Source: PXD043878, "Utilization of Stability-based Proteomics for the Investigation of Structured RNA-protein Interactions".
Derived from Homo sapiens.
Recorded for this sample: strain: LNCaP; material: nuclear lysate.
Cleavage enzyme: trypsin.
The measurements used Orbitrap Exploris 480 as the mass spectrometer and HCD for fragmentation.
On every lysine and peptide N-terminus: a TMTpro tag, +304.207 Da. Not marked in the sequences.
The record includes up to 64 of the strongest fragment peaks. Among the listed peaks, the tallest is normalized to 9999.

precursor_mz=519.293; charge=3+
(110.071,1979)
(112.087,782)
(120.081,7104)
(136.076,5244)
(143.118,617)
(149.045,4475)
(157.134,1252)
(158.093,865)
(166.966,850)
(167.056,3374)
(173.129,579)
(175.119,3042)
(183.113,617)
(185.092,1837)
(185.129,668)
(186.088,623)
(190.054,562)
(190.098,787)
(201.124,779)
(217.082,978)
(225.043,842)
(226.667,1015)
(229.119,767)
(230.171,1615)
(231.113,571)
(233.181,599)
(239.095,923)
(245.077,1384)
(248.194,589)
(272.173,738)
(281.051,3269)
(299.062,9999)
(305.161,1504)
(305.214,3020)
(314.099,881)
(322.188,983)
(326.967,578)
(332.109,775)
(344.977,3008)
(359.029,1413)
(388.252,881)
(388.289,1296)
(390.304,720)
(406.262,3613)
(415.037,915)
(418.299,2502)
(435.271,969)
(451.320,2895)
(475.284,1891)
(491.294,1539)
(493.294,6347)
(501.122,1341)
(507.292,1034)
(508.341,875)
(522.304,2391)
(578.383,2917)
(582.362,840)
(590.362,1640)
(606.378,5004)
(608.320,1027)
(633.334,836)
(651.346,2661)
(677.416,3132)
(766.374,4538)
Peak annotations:
| m/z | ion |
|---|---|
| 120.081 | immonium F |
| 493.294 | b2 |
| 606.378 | b3 |
| 766.374 | y6 |
| 406.262 | b1 |
| 677.416 | b4 |
| 175.119 | y1 |
| 305.214 | whole tag |
| 578.383 | a3 |
| 651.346 | y5 |
| 522.304 | y4 |
| 475.284 | b2-H2O |
| 305.161 | y2-NH3 |
| 322.188 | y2 |
| 435.271 | y3 |
| 314.099 | internal DES-H2O |
| 158.093 | y1-NH3 |
| 633.334 | y5-H2O |
| 112.087 | immonium R-NH3 |
| 332.109 | internal DES |
Sequences that fit:
1. TSLALDESLFR | 99%
Modified residues: only the fixed ones
Chemical formula: C63[13C]7H115N15[15N]2O22
Calculated mass: 1554.8578 Da
Intensity explained: 43%
Backbone bonds with an ion: 10 of 10
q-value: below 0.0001
Residues the ladder does not order: none